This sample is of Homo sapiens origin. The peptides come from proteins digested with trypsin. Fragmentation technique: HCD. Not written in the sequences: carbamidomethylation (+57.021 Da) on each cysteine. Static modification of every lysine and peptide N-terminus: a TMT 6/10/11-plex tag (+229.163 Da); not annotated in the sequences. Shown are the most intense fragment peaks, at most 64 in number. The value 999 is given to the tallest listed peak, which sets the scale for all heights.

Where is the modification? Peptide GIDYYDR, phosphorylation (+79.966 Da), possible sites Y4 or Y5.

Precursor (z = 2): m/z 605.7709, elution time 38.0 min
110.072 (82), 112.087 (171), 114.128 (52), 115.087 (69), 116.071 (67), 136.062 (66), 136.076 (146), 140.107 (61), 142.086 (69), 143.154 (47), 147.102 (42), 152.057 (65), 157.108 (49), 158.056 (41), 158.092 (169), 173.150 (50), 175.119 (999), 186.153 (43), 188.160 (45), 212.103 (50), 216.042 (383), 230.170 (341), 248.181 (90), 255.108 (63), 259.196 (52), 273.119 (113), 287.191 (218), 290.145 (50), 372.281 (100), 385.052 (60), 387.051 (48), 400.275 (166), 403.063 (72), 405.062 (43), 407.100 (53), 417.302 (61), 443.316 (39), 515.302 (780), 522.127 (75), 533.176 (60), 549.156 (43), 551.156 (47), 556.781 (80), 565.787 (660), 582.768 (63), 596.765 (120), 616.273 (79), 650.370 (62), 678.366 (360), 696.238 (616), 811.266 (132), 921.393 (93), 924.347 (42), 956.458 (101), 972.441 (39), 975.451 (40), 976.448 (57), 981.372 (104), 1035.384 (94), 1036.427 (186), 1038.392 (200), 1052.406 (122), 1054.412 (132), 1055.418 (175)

A fit to y3 at 533.176 and b4 at 678.366 is obtained with Y5 and not with Y4. Answer: Y5 (GIDYY(+79.97)DR).

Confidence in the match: very strong
Peak labels:
- 112.087: immonium R-NH3
- 136.076: immonium Y
- 157.108: y1-H2O
- 158.092: y1-NH3
- 175.119: y1
- 216.042: immonium Y(ph)
- 230.170: tag ion
- 259.196: a1
- 273.119: y2-NH3
- 287.191: b1
- 290.145: y2
- 372.281: a2
- 400.275: b2
- 407.100: internal YY(+79.97)
- 515.302: b3
- 522.127: internal DYY(+79.97)
- 533.176: y3
- 556.781: precursor-H3PO4++
- 596.765: precursor-H2O++
- 650.370: a4
- 678.366: b4
- 696.238: y4
- 811.266: y5
- 921.393: b5
- 924.347: y6
- 1036.427: b6